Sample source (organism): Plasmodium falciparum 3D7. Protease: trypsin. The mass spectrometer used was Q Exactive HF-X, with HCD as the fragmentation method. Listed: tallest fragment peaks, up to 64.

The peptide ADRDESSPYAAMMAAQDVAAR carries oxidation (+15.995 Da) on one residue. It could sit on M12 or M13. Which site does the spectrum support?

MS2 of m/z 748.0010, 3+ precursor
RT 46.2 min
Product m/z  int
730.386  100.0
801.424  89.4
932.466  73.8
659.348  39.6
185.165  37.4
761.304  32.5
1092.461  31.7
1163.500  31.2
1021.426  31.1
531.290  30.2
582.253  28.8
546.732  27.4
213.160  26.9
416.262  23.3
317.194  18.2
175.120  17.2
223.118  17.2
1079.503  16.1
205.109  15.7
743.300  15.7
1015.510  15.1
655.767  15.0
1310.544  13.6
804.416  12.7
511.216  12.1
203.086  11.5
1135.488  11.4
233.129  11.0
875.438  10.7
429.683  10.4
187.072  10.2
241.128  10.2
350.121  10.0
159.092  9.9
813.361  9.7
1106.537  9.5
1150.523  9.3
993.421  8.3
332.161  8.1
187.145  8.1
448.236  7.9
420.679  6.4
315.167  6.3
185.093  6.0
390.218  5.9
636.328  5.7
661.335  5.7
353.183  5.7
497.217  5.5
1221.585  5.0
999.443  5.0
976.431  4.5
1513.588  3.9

The signal assigned to b12++ at 655.767, y9 at 932.466 and b12 at 1310.544 is compatible with M12 and not with M13. It is on M12, making the peptide ADRDESSPYAAM[Oxidation]MAAQDVAAR.

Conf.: firm
Annotation:
  175.120 y1
  185.093 int(SP)
  187.072 b2
  203.086 int(MA)
  317.194 y3
  332.161 int(PYA)
  350.121 int(AM[Oxidation]M)
  416.262 y4
  420.679 b8-H2O++
  429.683 b8++
  511.216 b9++
  531.290 y5
  546.732 b10++
  582.253 b11++
  655.767 b12++
  659.348 y6
  730.386 y7
  743.300 b7-H2O
  761.304 b7
  801.424 y8
  932.466 y9
  1021.426 b9
  1079.503 y10
  1092.461 b10
  1163.500 b11
  1221.585 y12
  1310.544 b12